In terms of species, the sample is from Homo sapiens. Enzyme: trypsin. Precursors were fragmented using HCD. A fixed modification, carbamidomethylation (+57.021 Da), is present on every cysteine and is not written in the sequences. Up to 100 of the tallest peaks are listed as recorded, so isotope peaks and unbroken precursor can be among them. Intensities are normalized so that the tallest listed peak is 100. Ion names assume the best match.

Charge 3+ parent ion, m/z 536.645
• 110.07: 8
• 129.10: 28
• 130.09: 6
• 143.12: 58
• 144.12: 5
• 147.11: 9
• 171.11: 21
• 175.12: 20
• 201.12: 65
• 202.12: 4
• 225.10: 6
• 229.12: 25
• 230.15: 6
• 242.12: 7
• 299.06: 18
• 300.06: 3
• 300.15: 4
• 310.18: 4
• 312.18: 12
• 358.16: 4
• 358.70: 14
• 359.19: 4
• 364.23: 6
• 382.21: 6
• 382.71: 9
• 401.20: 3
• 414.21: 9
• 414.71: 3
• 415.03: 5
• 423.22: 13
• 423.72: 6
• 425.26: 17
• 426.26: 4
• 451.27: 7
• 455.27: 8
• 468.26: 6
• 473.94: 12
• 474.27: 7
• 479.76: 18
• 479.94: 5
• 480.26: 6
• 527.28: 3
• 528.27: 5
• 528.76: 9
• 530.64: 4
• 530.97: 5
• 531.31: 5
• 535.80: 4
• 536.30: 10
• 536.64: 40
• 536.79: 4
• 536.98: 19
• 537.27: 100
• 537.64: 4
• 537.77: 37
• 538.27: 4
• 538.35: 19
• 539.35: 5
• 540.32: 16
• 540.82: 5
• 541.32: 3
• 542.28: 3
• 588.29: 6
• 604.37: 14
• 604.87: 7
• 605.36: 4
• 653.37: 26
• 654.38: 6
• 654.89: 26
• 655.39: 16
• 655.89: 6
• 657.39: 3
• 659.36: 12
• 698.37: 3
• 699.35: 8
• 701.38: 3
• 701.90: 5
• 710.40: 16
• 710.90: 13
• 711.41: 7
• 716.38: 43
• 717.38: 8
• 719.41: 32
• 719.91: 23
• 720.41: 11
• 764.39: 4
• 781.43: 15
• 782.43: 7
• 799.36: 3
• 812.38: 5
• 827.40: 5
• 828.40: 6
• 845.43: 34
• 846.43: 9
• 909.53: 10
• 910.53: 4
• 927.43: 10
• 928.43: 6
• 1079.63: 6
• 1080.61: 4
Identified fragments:
- 175.12: y1
- 312.18: y2
- 425.26: y3
- 538.35: y4
- 653.37: y5
- 781.43: y6
- 909.53: y7
- 455.27: y7²⁺
- 1079.63: y9
- 540.32: y9²⁺
- 604.37: y10²⁺
- 654.89: y11²⁺
- 719.41: y12²⁺
- 171.11: b2
- 300.15: b3
- 401.20: b4
- 382.21: y6-H2O²⁺
- 382.71: y6-NH3²⁺
- 710.40: y12-H2O²⁺
- 527.28: b10-NH3²⁺
- 143.12: a2
- 530.64: prec-H2O³⁺
- 530.97: prec-NH3³⁺
- 536.64: prec³⁺
- 201.12: internal DL-CO
- 229.12: internal DL
- 230.15: internal TK
- 359.19: internal ETK
- 364.23: internal LIH
- 110.07: imm. H
- 144.12: a2 13C
- 202.12: internal DL-CO 13C
- 426.26: y3 13C
- 531.31: prec-NH3³⁺ 13C
- 536.98: prec³⁺ 13C
- 539.35: y4 13C
- 540.82: y9²⁺ 13C
- 541.32: y9²⁺ 13C2
- 604.87: y10²⁺ 13C
- 605.36: y10²⁺ 13C2
- 654.38: y5 13C
- 655.39: y11²⁺ 13C
- 655.89: y11²⁺ 13C2
- 710.90: y12-H2O²⁺ 13C
- 711.41: y12-H2O²⁺ 13C2
- 719.91: y12²⁺ 13C
- 720.41: y12²⁺ 13C2
- 782.43: y6 13C
- 910.53: y7 13C
Likeliest peptide: GLETKGIKQDLIHR
Confidence: almost certain, 99%
Modifications: none | Molecular formula: C70H122N22O21 | Share of listed intensity explained: 54% | Source protein: SAP domain-containing ribonucleoprotein (SARNP, P82979) | Protein's organism: Homo sapiens | Measured neutral mass: 1606.913 Da